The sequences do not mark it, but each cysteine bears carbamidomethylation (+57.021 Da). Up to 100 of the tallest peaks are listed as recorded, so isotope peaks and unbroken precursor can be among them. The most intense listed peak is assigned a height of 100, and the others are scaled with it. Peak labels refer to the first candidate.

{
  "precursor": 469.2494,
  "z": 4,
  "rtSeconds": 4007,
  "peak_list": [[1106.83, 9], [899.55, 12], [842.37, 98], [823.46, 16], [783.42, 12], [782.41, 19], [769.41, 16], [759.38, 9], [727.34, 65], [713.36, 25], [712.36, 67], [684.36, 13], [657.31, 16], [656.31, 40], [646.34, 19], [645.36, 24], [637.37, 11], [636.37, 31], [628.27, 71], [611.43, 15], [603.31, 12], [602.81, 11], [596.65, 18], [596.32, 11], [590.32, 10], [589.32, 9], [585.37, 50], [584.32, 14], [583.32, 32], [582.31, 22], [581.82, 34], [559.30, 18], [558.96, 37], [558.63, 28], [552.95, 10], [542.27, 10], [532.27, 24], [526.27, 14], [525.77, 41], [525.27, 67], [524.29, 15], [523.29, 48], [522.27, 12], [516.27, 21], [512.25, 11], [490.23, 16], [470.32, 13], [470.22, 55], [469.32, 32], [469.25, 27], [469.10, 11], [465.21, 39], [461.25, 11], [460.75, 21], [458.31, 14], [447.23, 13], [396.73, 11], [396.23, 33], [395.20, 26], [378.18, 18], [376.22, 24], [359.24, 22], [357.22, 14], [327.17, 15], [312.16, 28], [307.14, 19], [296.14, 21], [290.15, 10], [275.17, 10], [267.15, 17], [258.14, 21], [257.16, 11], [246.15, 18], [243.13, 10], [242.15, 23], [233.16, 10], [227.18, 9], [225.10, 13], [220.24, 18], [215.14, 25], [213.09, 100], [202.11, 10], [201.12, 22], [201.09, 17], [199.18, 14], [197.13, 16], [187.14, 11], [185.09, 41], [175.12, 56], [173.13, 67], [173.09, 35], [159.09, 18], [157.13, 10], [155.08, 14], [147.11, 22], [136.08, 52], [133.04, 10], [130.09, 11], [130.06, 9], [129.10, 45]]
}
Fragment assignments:
y1 +R: 175.12
y4 +EAF: 522.27
y6^2+ +LR: 396.23
y7^2+ +E: 460.75
y8^2+ +E: 525.27
y9^2+ +I: 581.82
y10^2+ +E: 646.34
y12^2+ +PE: 759.38
y13^3+ +R: 558.63
y14^3+ +L: 596.32
b2 +SL: 201.12
b3 +R: 357.22
b5 +PE: 583.32
b6 +E: 712.36
b9^2+ +IEE: 542.27
y8-H2O^2+: 516.27
a2: 173.13
prec^4+: 469.25
internal RPEE: 512.25
y6^2+ isotope: 396.73
y7^2+ isotope: 461.25
y8^2+ isotope: 525.77
y8^2+ 2nd isotope: 526.27
y13^3+ isotope: 558.96
y13^3+ 2nd isotope: 559.30
y9^2+ isotope: 582.31
y14^3+ isotope: 596.65
b6 isotope: 713.36
Matches:
  SLRPEEIEELREAFR (confidence 99%)
Molecular formula: C81H132N24O27
Intensity explained: 31%
Cleavages seen: 10 of 14
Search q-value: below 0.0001
From protein: Calcium-binding protein 1 (CABP1, Q9NZU7)
Location: 221-235
Organism: Homo sapiens
Residues whose order the peaks leave open: P4-E5, L10-R11, E12-F14

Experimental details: Sampled organism(s): Homo sapiens. Sample details: material: frontal cortex; clinical group: normal. The proteins underwent trypsin digestion. The mass spectrometer used was Q Exactive HF, with HCD as the fragmentation method.